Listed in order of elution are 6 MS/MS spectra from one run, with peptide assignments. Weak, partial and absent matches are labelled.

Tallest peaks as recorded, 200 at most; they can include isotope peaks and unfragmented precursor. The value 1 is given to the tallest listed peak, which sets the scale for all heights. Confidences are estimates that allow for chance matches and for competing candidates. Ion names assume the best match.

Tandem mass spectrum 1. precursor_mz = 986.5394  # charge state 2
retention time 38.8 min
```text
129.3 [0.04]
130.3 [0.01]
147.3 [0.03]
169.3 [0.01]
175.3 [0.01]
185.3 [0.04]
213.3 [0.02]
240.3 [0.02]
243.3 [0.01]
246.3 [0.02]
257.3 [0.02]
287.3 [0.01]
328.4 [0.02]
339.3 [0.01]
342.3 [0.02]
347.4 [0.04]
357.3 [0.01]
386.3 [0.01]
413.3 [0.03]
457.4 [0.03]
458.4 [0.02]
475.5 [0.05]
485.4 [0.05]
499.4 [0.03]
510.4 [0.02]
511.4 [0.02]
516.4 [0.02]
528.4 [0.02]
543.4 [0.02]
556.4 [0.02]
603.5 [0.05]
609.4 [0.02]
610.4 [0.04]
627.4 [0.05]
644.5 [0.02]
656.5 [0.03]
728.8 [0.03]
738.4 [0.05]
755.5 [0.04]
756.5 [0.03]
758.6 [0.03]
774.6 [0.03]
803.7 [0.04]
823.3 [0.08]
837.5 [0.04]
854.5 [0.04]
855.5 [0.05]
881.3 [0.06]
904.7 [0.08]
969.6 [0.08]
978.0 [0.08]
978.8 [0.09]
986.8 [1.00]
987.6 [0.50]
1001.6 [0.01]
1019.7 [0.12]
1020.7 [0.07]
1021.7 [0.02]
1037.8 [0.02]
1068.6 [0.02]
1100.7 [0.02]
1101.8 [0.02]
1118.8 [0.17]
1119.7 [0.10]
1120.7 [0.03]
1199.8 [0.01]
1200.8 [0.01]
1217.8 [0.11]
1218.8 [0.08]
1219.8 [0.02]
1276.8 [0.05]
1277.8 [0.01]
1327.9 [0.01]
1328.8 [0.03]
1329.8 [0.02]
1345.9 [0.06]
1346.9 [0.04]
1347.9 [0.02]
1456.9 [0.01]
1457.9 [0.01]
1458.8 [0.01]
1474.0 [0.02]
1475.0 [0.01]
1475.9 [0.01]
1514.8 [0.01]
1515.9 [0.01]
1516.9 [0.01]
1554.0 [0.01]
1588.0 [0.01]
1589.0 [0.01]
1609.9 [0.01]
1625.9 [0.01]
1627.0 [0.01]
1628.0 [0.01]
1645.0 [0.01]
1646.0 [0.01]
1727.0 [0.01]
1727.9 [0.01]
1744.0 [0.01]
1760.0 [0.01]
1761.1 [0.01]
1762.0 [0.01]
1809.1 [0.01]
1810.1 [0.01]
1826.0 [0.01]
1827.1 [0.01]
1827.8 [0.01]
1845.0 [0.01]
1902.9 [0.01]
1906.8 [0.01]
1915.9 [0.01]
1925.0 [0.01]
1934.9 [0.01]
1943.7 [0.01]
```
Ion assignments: 147.3 = y1, 246.3 = y2, 347.4 = y3, 475.5 = y4, 603.5 = y5, 803.7 = y7, 904.7 = y8, 1019.7 = y9, 510.4 = y9++, 1118.8 = y10, 1217.8 = y11, 1345.9 = y12, 1474.0 = y13, 1588.0 = y14, 1645.0 = y15, 823.3 = y15++, 1760.0 = y16, 213.3 = b2, 328.4 = b3, 499.4 = b5, 627.4 = b6, 755.5 = b7, 854.5 = b8, 1068.6 = b10, 1625.9 = b15, 1727.0 = b16, 129.3 = y1-H2O, 457.4 = y4-H2O, 1001.6 = y9-H2O, 1100.7 = y10-H2O, 1199.8 = y11-H2O, 1327.9 = y12-H2O, 1328.8 = y12-NH3, 1456.9 = y13-NH3, 609.4 = b6-H2O, 610.4 = b6-NH3, 738.4 = b7-NH3, 837.5 = b8-NH3, 1809.1 = b17-NH3, 185.3 = a2, 357.3 = a4, 978.0 = prec-H2O++, 756.5 = b7 isotope, 1020.7 = y9 isotope, 1119.7 = y10 isotope, 1218.8 = y11 isotope, 1329.8 = y12-NH3 isotope, 1346.9 = y12 isotope, 1457.9 = y13-NH3 isotope, 1475.0 = y13 isotope, 1589.0 = y14 isotope, 1646.0 = y15 isotope, 1727.9 = b16 isotope, 1810.1 = b17-NH3 isotope
Leading candidate: VLN(+0.98)GNQQVVDTSLKQTVK (near certain)

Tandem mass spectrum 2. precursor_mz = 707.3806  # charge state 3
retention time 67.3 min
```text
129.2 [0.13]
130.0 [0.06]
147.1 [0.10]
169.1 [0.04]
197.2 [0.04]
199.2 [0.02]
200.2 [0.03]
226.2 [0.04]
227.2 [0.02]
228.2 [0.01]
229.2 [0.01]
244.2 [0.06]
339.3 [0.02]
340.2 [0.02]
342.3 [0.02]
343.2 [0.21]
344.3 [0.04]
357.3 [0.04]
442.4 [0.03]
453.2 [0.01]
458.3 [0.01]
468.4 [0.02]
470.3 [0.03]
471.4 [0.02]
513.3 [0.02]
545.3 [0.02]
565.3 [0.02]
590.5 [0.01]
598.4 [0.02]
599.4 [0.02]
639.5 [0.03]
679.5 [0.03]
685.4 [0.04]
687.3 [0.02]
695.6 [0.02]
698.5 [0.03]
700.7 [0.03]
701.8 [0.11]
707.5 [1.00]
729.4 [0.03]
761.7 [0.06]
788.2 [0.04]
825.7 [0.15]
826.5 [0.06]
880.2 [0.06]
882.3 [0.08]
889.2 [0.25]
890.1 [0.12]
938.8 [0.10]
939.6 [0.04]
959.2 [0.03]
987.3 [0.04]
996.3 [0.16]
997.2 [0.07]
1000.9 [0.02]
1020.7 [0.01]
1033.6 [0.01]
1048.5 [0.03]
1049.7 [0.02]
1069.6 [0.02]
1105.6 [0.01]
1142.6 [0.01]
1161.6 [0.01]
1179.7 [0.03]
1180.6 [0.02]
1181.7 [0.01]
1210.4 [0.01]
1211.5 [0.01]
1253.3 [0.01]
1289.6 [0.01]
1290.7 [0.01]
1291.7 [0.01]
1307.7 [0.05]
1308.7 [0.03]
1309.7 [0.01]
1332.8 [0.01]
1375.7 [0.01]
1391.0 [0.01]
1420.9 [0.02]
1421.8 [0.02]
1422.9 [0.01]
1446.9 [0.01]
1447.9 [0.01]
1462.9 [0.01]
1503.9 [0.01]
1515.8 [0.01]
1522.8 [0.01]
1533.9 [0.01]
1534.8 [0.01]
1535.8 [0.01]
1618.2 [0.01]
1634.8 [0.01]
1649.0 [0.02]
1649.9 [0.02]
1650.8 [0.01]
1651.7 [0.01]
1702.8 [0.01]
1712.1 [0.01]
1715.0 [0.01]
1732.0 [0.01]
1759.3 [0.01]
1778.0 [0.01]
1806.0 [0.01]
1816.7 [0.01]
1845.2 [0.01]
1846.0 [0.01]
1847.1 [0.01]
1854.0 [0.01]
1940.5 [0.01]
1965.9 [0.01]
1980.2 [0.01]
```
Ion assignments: 147.1 = y1, 343.2 = y3, 458.3 = y4, 545.3 = y5, 639.5 = y11++, 761.7 = y13++, 825.7 = y14++, 882.3 = y15++, 938.8 = y16++, 996.3 = y17++, 244.2 = b2, 357.3 = b3, 470.3 = b4, 598.4 = b5, 729.4 = b6, 1069.6 = b9, 788.2 = b13++, 889.2 = b15++, 129.2 = y1-H2O, 1033.6 = y9-NH3, 1161.6 = y10-NH3, 1503.9 = y13-H2O, 226.2 = b2-H2O, 339.3 = b3-H2O, 340.2 = b3-NH3, 453.2 = b4-NH3, 880.2 = b15-H2O++, 442.4 = a4
Leading candidate: KDLIQMLVQRGYESDPVK as its M+1 isotope (near certain)

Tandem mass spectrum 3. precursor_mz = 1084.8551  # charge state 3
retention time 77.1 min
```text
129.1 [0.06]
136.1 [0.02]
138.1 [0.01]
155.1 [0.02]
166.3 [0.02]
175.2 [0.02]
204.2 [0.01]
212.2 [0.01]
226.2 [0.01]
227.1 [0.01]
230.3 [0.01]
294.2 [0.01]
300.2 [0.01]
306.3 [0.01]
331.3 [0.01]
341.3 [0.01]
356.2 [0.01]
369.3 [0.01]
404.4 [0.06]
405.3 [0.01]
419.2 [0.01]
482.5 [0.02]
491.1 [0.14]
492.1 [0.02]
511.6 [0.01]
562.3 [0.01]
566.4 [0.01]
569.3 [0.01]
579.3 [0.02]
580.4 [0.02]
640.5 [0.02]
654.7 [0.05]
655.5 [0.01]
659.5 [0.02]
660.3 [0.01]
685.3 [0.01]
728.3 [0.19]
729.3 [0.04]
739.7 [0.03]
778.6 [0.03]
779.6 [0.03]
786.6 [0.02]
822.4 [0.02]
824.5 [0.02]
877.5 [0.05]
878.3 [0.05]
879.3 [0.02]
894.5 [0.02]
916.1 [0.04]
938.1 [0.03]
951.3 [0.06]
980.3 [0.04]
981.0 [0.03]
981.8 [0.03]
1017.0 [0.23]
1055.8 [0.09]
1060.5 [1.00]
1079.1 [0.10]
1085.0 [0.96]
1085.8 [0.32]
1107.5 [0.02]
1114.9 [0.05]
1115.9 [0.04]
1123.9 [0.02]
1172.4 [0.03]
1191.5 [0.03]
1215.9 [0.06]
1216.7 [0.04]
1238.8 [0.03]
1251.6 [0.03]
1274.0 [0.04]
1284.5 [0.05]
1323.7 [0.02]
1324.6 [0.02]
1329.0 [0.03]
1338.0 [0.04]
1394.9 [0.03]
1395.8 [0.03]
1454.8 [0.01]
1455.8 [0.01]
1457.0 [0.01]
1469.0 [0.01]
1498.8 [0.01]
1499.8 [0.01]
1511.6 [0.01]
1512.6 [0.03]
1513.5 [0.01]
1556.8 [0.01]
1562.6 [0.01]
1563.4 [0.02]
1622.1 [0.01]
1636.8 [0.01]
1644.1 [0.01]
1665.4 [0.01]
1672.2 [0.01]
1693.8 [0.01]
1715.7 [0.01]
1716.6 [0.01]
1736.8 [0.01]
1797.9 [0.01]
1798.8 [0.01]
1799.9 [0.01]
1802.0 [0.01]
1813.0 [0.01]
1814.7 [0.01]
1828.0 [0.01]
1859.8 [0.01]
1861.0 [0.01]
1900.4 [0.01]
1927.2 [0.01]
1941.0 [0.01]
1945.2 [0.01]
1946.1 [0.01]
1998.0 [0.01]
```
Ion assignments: 786.6 = y7, 491.1 = y9++, 654.7 = y12++, 728.3 = y13++, 877.5 = y16++, 951.3 = y17++, 1114.9 = y20++, 1172.4 = y21++, 1215.9 = y22++, 1394.9 = y25++, 579.3 = b5, 1055.8 = y19-H2O++, 1324.6 = b24-H2O++, 1323.7 = a12
Leading candidate: KTSFDQDSDVDIFPSDFPTEPPSLPRTGR as its M+1 isotope (near certain)

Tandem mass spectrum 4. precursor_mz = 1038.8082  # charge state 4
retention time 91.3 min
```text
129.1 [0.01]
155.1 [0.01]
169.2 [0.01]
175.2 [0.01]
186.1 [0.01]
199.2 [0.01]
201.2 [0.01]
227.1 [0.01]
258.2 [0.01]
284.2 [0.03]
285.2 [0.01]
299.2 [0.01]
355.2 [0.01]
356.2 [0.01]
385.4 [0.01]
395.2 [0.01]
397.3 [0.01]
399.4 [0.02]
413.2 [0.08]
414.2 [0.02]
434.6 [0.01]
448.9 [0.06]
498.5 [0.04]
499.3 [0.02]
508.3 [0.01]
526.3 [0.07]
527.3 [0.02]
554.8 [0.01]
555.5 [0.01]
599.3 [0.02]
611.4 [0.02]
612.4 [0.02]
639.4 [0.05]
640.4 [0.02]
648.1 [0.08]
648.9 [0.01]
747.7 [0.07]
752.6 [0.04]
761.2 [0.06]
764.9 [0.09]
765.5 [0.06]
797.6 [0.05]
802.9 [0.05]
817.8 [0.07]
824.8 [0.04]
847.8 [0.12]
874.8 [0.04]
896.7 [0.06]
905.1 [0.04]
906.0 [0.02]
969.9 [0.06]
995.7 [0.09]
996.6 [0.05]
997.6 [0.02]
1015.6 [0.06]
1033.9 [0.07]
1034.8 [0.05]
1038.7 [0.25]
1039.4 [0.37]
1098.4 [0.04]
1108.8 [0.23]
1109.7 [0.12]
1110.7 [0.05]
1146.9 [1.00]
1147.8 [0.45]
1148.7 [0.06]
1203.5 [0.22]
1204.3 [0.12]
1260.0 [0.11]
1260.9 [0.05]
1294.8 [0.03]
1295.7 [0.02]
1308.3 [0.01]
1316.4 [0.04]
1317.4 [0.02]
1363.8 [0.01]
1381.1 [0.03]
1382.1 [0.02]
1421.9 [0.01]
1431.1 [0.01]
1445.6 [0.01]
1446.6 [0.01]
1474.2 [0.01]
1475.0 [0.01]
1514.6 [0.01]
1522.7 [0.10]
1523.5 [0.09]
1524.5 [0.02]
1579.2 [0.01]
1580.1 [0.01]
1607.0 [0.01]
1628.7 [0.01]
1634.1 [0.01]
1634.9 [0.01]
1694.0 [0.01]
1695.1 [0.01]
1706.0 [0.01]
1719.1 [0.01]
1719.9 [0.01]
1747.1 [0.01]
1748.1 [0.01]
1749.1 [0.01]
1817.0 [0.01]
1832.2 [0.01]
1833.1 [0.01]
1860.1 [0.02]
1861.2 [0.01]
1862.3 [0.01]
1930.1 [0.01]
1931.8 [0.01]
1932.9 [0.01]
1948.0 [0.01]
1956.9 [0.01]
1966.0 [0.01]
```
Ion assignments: 1033.9 = y20++, 1146.9 = y22++, 1203.5 = y23++, 802.9 = y23+++, 1260.0 = y24++, 1381.1 = y26++, 1522.7 = y29++, 797.6 = b8, 399.4 = b8++, 896.7 = b9, 448.9 = b9++, 995.7 = b10, 498.5 = b10++, 1108.8 = b11, 761.2 = b15++, 817.8 = b16++, 996.6 = b10 isotope, 1109.7 = b11 isotope
Leading candidate: AARTVLGQVVLPGEELLLPEQEDAEGPGGAVERPLSLN(+0.98)AR (toss-up) or AARTVLGQVVLPGEELLLPEQ(+0.98)EDAEGPGGAVERPLSLNAR (long shot) or AARTVLGQVVLPGEELLLPEQEDAEGPGGAVERPLSLNAR as its M+1 isotope (long shot)
The extra dalton could be deamidation or an isotope peak.

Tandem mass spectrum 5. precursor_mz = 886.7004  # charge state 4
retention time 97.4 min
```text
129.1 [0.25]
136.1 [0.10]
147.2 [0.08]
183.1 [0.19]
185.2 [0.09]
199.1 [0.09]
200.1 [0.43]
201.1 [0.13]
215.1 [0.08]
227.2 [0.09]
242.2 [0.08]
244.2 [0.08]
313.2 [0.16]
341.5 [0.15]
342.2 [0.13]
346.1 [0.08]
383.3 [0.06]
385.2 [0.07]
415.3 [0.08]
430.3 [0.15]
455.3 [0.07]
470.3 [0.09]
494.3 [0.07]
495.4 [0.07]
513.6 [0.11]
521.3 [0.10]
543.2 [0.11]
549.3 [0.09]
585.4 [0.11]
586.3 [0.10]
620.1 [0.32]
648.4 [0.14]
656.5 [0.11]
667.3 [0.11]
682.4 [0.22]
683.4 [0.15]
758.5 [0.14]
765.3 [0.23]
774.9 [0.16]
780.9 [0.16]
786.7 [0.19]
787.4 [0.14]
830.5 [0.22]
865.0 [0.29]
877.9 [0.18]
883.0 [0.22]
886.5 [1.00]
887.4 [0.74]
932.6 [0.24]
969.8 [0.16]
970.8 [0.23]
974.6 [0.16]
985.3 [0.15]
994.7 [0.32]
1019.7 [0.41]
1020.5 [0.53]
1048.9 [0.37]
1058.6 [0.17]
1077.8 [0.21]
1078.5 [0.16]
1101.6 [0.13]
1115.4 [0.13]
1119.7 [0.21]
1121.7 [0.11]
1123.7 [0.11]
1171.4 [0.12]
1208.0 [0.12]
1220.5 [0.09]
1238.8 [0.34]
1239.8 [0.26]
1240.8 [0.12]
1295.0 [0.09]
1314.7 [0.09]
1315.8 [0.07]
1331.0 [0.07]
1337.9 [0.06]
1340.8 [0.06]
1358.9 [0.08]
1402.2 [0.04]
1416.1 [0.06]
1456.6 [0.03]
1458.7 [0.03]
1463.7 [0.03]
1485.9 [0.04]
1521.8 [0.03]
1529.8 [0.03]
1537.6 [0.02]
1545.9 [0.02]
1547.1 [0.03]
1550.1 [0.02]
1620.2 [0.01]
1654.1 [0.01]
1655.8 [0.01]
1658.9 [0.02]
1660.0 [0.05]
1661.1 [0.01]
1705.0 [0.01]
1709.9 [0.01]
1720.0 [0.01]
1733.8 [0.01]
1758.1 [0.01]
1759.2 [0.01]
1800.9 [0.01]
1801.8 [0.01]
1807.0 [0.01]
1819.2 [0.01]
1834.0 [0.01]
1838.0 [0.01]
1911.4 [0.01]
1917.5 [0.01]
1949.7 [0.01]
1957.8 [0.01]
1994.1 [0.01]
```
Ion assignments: 147.2 = y1, 430.3 = y4, 543.2 = y5, 656.5 = y6, 1238.8 = y11, 620.1 = y11++, 1337.9 = y12, 1658.9 = y15, 1758.1 = y16, 667.3 = y18+++, 1416.1 = y25++, 1019.7 = y27+++, 1077.8 = y29+++, 200.1 = b2, 313.2 = b3, 244.2 = b5++, 1314.7 = b12, 129.1 = y1-H2O, 1123.7 = y10-H2O, 183.1 = b2-NH3, 383.3 = b4-NH3, 470.3 = b5-NH3, 786.7 = y14++ or y21+++, 1048.9 = y28+++ or y19-H2O++, 1115.4 = y20++ or y30+++, 1239.8 = y11 isotope, 1759.2 = y16 isotope
Leading candidate: AQLSSPEDQDDQDDIKVSSFVPDLKELLPSVK as its M+1 isotope (near certain)

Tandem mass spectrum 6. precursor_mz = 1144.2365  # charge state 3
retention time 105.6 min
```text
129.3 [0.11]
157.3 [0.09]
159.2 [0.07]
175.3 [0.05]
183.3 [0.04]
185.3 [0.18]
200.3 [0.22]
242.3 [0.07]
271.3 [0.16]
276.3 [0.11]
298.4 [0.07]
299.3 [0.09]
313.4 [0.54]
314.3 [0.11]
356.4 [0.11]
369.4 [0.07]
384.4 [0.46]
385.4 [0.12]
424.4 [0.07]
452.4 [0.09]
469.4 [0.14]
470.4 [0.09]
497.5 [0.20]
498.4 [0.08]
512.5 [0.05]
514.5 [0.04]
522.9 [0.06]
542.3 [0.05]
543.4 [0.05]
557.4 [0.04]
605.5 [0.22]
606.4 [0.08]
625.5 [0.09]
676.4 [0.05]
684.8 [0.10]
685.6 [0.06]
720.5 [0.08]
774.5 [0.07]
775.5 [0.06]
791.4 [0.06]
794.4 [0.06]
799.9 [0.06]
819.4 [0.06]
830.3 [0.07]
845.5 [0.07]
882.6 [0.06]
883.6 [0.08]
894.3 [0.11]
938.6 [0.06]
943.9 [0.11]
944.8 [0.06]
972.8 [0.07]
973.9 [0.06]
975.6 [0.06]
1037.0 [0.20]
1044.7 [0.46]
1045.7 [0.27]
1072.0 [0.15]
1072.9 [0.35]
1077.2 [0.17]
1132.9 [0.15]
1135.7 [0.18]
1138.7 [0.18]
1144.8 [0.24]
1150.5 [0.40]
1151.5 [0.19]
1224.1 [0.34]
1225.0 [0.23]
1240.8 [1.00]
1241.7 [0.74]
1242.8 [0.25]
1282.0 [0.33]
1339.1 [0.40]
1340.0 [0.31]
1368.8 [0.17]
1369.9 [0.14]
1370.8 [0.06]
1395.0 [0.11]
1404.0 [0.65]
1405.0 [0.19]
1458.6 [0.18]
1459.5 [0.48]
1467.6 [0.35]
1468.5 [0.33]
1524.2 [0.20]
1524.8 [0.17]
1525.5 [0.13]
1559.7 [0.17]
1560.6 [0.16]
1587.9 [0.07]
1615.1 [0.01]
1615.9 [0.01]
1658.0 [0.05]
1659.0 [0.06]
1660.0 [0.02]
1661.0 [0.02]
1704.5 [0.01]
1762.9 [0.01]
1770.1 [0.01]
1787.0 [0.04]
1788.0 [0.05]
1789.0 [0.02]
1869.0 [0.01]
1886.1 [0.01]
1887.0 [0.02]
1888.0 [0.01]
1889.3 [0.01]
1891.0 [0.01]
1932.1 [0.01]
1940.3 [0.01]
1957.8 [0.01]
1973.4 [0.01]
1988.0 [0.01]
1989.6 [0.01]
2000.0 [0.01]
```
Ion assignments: 175.3 = y1, 276.3 = y2, 605.5 = y5, 720.5 = y6, 819.4 = y7, 1241.7 = y11, 1587.9 = y14, 1659.0 = y15, 830.3 = y15++, 1788.0 = y16, 1887.0 = y17, 1037.0 = y18++, 1072.9 = y19++, 1150.5 = y21++, 1224.1 = y22++, 1282.0 = y23++, 1339.1 = y24++, 1404.0 = y25++, 1467.6 = y26++, 1524.2 = y27++, 1559.7 = y28++, 185.3 = b2, 313.4 = b3, 384.4 = b4, 497.5 = b5, 625.5 = b6, 1395.0 = y25-H2O++, 356.4 = a4, 469.4 = a5, 157.3 = a2 or y1-H2O, 1138.7 = prec-H2O+++, 159.2 = immonium W, 385.4 = b4 isotope, 498.4 = b5 isotope, 606.4 = y5 isotope, 1242.8 = y11 isotope, 1660.0 = y15 isotope, 1789.0 = y16 isotope, 1888.0 = y17 isotope
Leading candidate: LAQALQEDDFGVAWVEAFAKPVPQ(+0.98)VDEAETR (long shot)

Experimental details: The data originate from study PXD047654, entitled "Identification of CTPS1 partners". Organism of origin: Homo sapiens. The proteins were cleaved with trypsin. Peptides were fragmented with HCD and the spectra were recorded on Orbitrap Fusion. Fragment masses are of low resolution, good to about 0.5 m/z.